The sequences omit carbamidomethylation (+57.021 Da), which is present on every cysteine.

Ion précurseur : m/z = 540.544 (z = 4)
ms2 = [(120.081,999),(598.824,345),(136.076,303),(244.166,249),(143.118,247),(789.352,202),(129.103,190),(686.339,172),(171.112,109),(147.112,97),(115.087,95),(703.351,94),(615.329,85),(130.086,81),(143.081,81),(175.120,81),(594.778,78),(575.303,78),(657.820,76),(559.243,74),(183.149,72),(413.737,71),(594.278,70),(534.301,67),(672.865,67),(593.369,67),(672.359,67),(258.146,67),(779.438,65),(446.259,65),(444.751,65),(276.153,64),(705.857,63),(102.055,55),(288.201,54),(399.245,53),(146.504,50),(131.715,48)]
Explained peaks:
y1	147.112
y2	276.153
y4	446.259
y5	575.303
y6	703.351
b5	615.329
b9++	534.301
b10++	598.824
b11++	672.359
y1-H2O	129.103
y1-NH3	130.086
y2-H2O	258.146
y6-NH3	686.339
internal GL-CO	143.118
internal GL	171.112
Imm-E	102.055
Imm-F	120.081
b11++ 13C	672.865
Sequences that fit:
  LLNHHPLLEEFLQEGLEK	near certain
Modifications: none; Explained intensity: 61%; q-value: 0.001; Residues the ladder does not order: L1-H5, P6-E9, G15-L16

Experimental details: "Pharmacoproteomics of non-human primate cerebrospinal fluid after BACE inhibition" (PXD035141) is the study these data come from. Organism of origin: Macaca mulatta. Sample conditions: material: cerebrospinal fluid. Digestion enzyme: trypsin. Acquired on Q Exactive with HCD.